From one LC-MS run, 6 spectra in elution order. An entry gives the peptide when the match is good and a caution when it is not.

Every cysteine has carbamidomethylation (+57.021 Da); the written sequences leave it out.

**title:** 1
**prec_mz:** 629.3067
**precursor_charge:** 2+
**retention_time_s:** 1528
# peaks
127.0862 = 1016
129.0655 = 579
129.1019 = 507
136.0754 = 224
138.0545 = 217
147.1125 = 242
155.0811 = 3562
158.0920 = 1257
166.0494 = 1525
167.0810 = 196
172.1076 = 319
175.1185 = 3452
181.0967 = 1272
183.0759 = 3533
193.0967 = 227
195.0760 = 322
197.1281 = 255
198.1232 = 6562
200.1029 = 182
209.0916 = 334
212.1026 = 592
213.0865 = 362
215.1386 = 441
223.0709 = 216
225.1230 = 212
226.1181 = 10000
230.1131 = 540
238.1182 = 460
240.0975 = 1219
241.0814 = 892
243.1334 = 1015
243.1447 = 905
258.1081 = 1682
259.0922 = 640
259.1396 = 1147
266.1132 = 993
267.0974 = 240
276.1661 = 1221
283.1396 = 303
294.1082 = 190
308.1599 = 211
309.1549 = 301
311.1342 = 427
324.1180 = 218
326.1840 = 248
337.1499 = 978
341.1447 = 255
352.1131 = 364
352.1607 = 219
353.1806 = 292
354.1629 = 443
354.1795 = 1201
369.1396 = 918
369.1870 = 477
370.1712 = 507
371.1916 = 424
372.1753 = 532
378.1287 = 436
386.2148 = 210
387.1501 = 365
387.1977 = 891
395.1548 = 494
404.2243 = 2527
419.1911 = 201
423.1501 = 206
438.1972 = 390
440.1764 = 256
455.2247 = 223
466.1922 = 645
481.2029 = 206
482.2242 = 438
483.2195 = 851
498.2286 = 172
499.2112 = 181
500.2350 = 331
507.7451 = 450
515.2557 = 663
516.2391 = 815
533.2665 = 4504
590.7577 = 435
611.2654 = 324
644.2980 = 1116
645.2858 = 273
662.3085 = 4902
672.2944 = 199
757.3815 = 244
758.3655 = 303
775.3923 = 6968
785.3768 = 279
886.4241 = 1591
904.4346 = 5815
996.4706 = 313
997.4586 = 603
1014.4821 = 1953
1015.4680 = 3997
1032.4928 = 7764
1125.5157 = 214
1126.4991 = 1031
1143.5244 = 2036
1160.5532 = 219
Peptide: (+26)-AQQELEEQTR - 0.85
Explained intensity: 76% | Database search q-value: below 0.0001 | Species: Homo sapiens | Neutral mass: 1256.599 Da
Ions assigned:
175.1185	y1
276.1661	y2
404.2243	y3
533.2665	y4
662.3085	y5
775.3923	y6
904.4346	y7
1032.4928	y8
1160.5532	y9
226.1181	b2
354.1795	b3
483.2195	b4
158.0920	y1-17
259.1396	y2-17
386.2148	y3-18
387.1977	y3-17
515.2557	y4-18
516.2391	y4-17
644.2980	y5-18
645.2858	y5-17
757.3815	y6-18
758.3655	y6-17
886.4241	y7-18
1014.4821	y8-18
1015.4680	y8-17
507.7451	y8-18^2
1143.5244	y9-17
209.0916	b2-17
337.1499	b3-17
466.1922	b4-17
198.1232	a2
326.1840	a3
455.2247	a4
212.1026	int(QT-18)
215.1386	int(EL-28)
225.1230	int(EL-18)
230.1131	int(QT)
240.0975	int(QE-18)
241.0814	int(EE-18)
243.1334	int(EL)
258.1081	int(QE)
259.0922	int(EE)
353.1806	int(QEL-18)
354.1629	int(ELE-18)
369.1396	int(EEQ-18)
371.1916	int(QEL)
372.1753	int(ELE)
387.1501	int(EEQ)
500.2350	int(QELE)

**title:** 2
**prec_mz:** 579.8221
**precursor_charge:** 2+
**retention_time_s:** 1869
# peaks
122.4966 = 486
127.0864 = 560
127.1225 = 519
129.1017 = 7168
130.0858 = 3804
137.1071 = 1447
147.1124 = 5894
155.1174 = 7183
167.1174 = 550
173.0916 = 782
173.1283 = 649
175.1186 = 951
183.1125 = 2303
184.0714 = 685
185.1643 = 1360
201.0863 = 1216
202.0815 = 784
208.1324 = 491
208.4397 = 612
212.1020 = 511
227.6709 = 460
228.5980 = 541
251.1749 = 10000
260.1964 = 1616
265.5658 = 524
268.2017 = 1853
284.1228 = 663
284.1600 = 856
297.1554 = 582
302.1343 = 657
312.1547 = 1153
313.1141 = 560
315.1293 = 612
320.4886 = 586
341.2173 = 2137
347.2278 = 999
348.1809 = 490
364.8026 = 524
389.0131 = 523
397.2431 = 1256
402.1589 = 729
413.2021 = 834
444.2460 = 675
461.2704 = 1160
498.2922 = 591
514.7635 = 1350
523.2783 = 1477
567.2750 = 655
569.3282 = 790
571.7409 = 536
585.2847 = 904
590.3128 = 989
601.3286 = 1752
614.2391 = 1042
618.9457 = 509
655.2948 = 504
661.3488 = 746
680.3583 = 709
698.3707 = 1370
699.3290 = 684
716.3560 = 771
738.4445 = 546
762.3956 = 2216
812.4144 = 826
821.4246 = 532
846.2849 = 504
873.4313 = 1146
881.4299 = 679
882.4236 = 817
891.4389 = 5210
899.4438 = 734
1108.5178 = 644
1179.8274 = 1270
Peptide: (+26)-LKETAENSLK - 0.90
Explained intensity: 58% | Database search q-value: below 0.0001 | Species: Homo sapiens | Neutral mass: 1157.630 Da
Ions assigned:
147.1124	y1
260.1964	y2
347.2278	y3
461.2704	y4
590.3128	y5
661.3488	y6
762.3956	y7
891.4389	y8
268.2017	b2
397.2431	b3
498.2922	b4
569.3282	b5
698.3707	b6
812.4144	b7
899.4438	b8
129.1017	y1-18
130.0858	y1-17
444.2460	y4-17
873.4313	y8-18
251.1749	b2-17
680.3583	b6-18
881.4299	b8-18
882.4236	b8-17
173.0916	int(TA)
184.0714	int(NS-18)
201.0863	int(AE)
202.0815	int(NS)
284.1228	int(ETA-18)
302.1343	int(ETA)
315.1293	int(AEN)
402.1589	int(AENS)

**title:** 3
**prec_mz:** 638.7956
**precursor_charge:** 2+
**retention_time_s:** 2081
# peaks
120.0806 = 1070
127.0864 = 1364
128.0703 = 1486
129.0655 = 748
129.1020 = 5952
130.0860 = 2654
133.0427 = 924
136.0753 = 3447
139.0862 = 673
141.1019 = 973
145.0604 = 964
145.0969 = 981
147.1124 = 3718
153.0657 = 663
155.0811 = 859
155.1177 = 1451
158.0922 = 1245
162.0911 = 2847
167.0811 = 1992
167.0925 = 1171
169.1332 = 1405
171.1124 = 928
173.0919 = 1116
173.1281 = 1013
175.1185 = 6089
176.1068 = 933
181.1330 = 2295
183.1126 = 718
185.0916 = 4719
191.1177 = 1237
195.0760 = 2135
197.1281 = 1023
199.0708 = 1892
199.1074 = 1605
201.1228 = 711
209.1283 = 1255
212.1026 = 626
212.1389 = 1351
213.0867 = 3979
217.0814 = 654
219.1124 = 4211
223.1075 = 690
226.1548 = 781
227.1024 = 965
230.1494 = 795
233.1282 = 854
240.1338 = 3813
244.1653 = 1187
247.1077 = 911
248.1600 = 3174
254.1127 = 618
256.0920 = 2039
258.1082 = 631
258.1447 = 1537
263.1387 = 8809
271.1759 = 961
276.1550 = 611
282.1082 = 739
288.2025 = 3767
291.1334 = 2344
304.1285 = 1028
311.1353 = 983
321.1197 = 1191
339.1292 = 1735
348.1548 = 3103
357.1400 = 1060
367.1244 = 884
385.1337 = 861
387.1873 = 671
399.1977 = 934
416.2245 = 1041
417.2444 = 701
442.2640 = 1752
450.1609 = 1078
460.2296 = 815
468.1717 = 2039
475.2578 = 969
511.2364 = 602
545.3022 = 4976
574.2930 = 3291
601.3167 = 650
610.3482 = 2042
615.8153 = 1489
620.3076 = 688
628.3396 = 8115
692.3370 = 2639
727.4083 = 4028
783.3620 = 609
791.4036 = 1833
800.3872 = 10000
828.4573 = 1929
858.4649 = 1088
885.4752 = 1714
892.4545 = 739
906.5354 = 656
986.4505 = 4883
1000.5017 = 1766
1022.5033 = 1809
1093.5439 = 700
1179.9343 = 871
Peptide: (+26)-TYGEPESAGPSR - 0.85
Explained intensity: 25% | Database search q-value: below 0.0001 | Species: Homo sapiens | Neutral mass: 1275.577 Da
Ions assigned:
175.1185	y1
416.2245	y4
574.2930	y6
800.3872	y8
986.4505	y10
128.0703	b1
291.1334	b2
348.1548	b3
158.0922	y1-17
399.1977	y4-17
783.3620	y8-17
263.1387	a2
136.0753	imm. Y

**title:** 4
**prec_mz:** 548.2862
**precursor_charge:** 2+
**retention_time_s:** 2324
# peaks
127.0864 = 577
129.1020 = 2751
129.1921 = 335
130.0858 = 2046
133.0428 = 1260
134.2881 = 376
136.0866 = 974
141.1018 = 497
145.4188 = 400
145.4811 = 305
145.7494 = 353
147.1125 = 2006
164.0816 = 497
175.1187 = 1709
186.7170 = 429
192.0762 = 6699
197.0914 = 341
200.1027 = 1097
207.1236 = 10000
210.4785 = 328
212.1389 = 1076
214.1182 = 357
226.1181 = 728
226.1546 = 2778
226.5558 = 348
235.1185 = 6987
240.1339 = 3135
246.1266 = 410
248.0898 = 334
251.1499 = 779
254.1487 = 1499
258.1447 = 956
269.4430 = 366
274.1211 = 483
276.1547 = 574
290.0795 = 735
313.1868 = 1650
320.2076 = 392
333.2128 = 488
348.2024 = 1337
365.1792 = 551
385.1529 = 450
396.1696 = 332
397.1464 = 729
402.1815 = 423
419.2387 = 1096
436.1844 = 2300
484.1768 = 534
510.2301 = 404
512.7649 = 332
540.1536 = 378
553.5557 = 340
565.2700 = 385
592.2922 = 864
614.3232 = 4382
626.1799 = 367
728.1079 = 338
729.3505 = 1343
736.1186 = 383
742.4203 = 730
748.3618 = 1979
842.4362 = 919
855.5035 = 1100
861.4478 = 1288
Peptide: (+26)-AHIAQLCEK - 0.80
Neutral mass: 1094.558 Da
Ions assigned:
147.1125	y1
276.1547	y2
436.1844	y3
748.3618	y6
861.4478	y7
235.1185	b2
348.2024	b3
419.2387	b4
129.1020	y1-18
130.0858	y1-17
258.1447	y2-18
207.1236	a2
320.2076	a3
313.1868	int(IAQ)
402.1815	int(QLC)
133.0428	imm. C(cam)

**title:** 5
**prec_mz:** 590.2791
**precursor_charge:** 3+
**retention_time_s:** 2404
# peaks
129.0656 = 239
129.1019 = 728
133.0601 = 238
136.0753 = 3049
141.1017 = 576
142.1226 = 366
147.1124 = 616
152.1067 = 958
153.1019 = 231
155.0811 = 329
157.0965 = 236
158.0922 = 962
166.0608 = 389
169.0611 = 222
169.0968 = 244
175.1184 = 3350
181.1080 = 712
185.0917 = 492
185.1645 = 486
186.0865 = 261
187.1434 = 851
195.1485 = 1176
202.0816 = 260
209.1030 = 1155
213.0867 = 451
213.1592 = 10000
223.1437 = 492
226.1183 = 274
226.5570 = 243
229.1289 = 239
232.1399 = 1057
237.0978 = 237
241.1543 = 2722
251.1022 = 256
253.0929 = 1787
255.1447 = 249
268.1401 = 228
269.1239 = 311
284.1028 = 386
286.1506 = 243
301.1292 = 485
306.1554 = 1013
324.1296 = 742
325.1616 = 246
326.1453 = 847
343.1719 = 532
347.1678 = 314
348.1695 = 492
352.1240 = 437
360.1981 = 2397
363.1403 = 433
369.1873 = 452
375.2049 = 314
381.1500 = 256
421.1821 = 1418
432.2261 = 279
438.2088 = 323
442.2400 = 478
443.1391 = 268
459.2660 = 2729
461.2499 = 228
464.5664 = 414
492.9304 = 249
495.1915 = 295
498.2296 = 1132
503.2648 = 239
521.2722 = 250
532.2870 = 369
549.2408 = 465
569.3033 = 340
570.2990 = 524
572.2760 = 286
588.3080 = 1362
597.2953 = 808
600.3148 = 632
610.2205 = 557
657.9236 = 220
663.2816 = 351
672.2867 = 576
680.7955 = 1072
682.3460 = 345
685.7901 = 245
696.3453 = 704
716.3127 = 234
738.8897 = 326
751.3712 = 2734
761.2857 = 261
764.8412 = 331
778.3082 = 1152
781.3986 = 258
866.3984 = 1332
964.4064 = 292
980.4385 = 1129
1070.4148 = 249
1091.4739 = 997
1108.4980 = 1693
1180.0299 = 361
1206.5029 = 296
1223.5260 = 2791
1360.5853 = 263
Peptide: (+26)-ITPAHDQNDYEVGQR - 0.85
Explained intensity: 67% | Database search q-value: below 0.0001 | Species: Homo sapiens | Neutral mass: 1767.815 Da
Ions assigned:
175.1184	y1
360.1981	y3
459.2660	y4
588.3080	y5
751.3712	y6
866.3984	y7
980.4385	y8
1108.4980	y9
1223.5260	y10
1360.5853	y11
680.7955	y11^2
716.3127	y12^2
764.8412	y13^2
241.1543	b2
158.0922	y1-17
286.1506	y2-17
343.1719	y3-17
442.2400	y4-17
570.2990	y5-18
1091.4739	y9-17
1206.5029	y10-17
672.2867	y11-17^2
223.1437	b2-18
213.1592	a2
129.1019	int(VG-28)
141.1017	int(PA-28)
157.0965	int(VG)
169.0968	int(PA)
181.1080	int(AH-28)
186.0865	int(GQ)
209.1030	int(AH)
253.0929	int(HD)
306.1554	int(PAH)
324.1296	int(AHD)
381.1500	int(HDQ)
421.1821	int(PAHD)
495.1915	int(HDQN)
549.2408	int(PAHDQ)
663.2816	int(PAHDQN)
136.0753	imm. Y

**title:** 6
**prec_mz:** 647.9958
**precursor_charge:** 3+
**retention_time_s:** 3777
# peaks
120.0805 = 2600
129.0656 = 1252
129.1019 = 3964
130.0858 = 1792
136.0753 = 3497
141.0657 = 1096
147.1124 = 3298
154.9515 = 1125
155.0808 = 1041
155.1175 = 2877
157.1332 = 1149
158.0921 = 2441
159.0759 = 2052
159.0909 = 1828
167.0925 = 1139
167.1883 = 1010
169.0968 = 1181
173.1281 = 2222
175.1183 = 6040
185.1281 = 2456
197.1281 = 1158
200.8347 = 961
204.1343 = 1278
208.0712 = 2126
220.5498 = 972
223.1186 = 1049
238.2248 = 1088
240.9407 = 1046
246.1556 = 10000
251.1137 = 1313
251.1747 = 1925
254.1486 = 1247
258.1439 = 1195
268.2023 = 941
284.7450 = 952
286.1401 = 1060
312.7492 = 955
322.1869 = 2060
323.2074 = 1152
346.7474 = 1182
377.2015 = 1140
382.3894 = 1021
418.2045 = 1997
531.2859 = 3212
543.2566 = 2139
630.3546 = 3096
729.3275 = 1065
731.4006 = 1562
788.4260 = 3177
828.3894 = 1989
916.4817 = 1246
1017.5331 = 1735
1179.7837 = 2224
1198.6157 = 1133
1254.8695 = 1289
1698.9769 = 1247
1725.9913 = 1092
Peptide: (+26)-IKDCVDAPTQGTVLGDAR - 0.90
Explained intensity: 40% | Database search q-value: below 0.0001 | Species: Homo sapiens | Neutral mass: 1940.966 Da
Ions assigned:
175.1183	y1
246.1556	y2
418.2045	y4
531.2859	y5
630.3546	y6
731.4006	y7
788.4260	y8
916.4817	y9
1017.5331	y10
268.2023	b2
543.2566	b4
828.3894	b7
158.0921	y1-17
251.1747	b2-17
258.1439	int(GTV)
286.1401	int(VDA)

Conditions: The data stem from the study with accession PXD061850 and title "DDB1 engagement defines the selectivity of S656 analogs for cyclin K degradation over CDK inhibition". The sample under study is from Homo sapiens. OCI-AML5 cells treated with DMSO or 8 µM S656 for 5 h, lysed in Triton X-100 buffer, trypsin digested; Q Exactive HF with FAIMS stepping six compensation voltages, m/z 540-661 window; PEAKS X Pro and DEP analysis. The sample: strain: OCI-AML5; material: cells. Protease for the digest: trypsin. The fragmentation method was HCD, and the measurements were made on Q Exactive HF.